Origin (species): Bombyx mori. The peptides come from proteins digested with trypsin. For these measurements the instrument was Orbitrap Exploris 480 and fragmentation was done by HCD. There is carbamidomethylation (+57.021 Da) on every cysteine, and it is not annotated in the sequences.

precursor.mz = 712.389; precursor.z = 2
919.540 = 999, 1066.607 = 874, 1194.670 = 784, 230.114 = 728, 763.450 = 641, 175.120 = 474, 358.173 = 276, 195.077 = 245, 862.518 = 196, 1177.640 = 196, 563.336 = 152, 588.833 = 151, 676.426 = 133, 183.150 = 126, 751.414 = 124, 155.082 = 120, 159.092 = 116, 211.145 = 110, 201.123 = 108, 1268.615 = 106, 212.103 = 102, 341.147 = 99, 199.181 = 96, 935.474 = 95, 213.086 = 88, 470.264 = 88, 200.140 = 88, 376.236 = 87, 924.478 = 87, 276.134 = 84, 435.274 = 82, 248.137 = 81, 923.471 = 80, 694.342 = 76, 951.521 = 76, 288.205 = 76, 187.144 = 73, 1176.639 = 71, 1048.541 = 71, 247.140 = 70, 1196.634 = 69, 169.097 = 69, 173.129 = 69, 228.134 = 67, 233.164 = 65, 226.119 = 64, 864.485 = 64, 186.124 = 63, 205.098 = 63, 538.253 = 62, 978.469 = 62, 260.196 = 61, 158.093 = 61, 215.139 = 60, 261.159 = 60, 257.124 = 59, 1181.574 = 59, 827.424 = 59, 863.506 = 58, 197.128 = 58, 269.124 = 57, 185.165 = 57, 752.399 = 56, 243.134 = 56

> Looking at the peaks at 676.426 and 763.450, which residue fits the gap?
The residue mass of serine (S) is 87.032, which matches the gap of 87.024.

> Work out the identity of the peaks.
175.120	y1
288.205	y2
435.274	y3
563.336	y4
676.426	y5
763.450	y6
862.518	y7
919.540	y8
1066.607	y9
1194.670	y10
230.114	b2
358.173	b3
158.093	y1-17
1177.640	y10-17
588.833	y10-18(2+)
212.103	b2-18
213.086	b2-17
341.147	b3-17
173.129	internal SL-28
201.123	internal SL
205.098	internal FG
233.164	internal FI-28
257.124	internal QQ
261.159	internal FI
276.134	internal QF

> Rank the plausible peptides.
TQQFGVSLQFIR [99%]

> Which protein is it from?
Rho GTPase-activating protein 1 (A0A8R2LUN2), residues 298 to 309.

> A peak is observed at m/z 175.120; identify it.
m/z 175.120 corresponds to y1, i.e. the last residue (R), charge 1+.